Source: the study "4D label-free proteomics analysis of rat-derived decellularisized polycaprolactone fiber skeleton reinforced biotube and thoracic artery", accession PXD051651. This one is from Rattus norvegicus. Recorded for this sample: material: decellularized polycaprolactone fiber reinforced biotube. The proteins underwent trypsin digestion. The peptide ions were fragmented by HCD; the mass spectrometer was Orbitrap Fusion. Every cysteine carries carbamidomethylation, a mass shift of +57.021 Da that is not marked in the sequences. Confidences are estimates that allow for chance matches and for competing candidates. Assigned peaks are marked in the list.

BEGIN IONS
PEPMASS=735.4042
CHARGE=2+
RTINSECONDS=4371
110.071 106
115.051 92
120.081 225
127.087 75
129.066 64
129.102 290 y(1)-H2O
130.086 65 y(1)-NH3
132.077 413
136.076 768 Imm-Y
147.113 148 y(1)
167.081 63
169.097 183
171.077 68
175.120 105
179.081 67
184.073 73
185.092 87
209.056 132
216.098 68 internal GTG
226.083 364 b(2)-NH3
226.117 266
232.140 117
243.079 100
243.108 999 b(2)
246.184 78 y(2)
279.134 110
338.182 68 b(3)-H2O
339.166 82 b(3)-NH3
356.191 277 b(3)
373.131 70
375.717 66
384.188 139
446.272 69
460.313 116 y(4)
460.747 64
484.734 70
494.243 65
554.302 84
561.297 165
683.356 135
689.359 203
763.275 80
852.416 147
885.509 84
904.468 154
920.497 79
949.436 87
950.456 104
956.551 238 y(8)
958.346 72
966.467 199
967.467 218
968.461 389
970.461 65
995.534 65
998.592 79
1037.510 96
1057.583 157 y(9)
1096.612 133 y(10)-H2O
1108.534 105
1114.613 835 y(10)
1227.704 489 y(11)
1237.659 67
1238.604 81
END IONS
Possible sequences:
* NQLGTGYYLTLVK, 0.99
Mods: none; Molecular formula: C68H108N16O20; Theoretical neutral mass: 1468.7926 Da; Precursor error: +0.9 ppm; Share of listed intensity explained: 48%; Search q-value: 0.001; Source protein: P-type phospholipid transporter (Abca1, A0A8I5ZLK5); Position in protein: 1120-1132; Neutral mass: 1468.794 Da
Another precursor seems to contribute: EMEENFALEAANYQDTIGR/3 at m/z 734.33, with y(1) 175.120 | y(2) 232.140 | y(4) 446.272 | y(5) 561.297 | y(6) 689.359 | y(7) 852.416 | y(8) 966.467 | y(10) 1108.534